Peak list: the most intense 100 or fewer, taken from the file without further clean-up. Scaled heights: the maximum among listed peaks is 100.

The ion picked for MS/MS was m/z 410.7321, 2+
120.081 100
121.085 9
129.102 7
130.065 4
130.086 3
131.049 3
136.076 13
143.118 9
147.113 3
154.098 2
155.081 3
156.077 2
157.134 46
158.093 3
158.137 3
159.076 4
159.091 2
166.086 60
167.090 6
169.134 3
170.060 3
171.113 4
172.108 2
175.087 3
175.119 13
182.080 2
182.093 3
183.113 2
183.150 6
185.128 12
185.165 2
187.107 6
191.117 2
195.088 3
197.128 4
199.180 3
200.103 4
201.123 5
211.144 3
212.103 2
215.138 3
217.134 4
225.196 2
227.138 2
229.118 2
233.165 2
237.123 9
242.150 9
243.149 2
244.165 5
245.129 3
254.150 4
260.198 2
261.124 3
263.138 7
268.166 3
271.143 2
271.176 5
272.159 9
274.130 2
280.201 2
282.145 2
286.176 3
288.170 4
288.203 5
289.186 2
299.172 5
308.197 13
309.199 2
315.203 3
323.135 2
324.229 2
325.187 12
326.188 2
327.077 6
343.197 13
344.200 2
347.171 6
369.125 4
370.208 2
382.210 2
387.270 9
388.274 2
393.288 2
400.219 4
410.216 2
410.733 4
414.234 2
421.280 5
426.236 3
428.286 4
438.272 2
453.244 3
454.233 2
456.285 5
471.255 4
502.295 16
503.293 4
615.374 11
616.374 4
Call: AITGIQAF
Est. probability: 98%
PTMs: none
Chemical formula: C38H61N9O11
Calculated mass: 819.4491 Da
Precursor mass error: +0.7 ppm
Intensity explained: 58%
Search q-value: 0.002
Source protein: Glutaryl-CoA dehydrogenase, mitochondrial (Gcdh, Q60759)
Taxon: Mus musculus
Precursor neutral mass: 819.450 Da
Termini: one end was not made by the enzyme
Ion assignments: immonium F at 120.08 | immonium F isotope at 121.09 | int(GI-CO) at 143.12 | a2+ at 157.13 | a2+ isotope at 158.14 | int(TG) at 159.08 | y1+ at 166.09 | y1+ isotope at 167.09 | int(GI) at 171.11 | int(QA-CO) at 172.11 | b2+ at 185.13 | int(IT-H2O) at 197.13 | int(QA) at 200.10 | int(IT) at 215.14 | y2+ at 237.12 | int(IQ) at 242.15 | int(ITG-H2O) at 254.15 | b3-H2O+ at 268.17 | int(ITG) at 272.16 | b3+ at 286.18 | int(GIQ) at 299.17 | a4+ at 315.20 | b4-H2O+ at 325.19 | b4-H2O+ isotope at 326.19 | b4+ at 343.20 | b4+ isotope at 344.20 | y3-H2O+ at 347.17 | int(GIQA) at 370.21 | int(TGIQ) at 400.22 | p++ at 410.73 | a5+ at 428.29 | b5-H2O+ at 438.27 | b5+ at 456.29

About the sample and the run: Source species: Mus musculus. The digesting enzyme was trypsin. The measurements used Q Exactive HF as the mass spectrometer and HCD for fragmentation.